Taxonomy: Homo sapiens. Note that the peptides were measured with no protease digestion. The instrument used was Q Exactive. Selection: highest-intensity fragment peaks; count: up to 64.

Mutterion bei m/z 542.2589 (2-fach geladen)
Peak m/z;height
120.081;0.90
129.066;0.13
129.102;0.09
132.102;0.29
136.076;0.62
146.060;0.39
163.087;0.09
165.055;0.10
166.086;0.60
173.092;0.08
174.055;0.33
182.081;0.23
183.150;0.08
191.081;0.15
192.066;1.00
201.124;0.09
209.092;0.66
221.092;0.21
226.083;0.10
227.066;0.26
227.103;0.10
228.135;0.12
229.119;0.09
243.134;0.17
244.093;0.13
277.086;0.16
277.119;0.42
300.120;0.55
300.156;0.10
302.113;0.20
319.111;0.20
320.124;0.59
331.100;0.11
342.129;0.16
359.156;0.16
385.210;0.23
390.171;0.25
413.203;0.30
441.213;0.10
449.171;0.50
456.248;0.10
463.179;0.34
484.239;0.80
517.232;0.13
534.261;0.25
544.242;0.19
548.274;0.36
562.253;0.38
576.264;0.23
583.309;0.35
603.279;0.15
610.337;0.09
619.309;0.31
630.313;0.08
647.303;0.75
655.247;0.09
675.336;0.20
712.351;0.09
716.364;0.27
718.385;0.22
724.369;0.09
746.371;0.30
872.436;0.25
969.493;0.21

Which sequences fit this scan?
* TAM(ox)EILNEF | 0.99

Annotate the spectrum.
120.081 = Imm-F; 166.086 = y1; 173.092 = b2; 277.119 = y2-H2O; 302.113 = b3-H2O; 320.124 = b3; 390.171 = internal M(ox)EI; 449.171 = b4; 534.261 = a5; 544.242 = b5-H2O; 562.253 = b5; 675.336 = b6; 746.371 = y6-H2O

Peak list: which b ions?
b2, b3, b4, b5 and b6.